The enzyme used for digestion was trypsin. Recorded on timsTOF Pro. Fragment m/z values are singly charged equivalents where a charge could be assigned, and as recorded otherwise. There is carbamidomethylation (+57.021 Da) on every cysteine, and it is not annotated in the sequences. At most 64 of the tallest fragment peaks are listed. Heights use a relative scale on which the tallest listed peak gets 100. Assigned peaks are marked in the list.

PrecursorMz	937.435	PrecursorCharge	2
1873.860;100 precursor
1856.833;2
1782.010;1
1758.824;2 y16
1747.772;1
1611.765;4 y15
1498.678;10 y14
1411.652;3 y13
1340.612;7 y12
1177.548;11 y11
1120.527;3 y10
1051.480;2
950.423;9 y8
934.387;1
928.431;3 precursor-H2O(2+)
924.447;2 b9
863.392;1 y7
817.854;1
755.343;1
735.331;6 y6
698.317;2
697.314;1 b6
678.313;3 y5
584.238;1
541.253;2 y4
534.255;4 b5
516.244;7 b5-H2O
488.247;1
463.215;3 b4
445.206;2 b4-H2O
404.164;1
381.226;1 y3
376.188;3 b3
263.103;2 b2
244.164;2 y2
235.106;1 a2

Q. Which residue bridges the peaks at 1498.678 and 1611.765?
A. A difference of 113.087 is observed; it matches leucine or isoleucine (L/I), residue mass 113.084.

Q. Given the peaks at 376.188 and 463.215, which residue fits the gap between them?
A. The step is 87.027; serine (S) has residue mass 87.032 and matches it.

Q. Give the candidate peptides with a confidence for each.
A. DFLSAYGAVSQGHCHPK
Conf.: 99%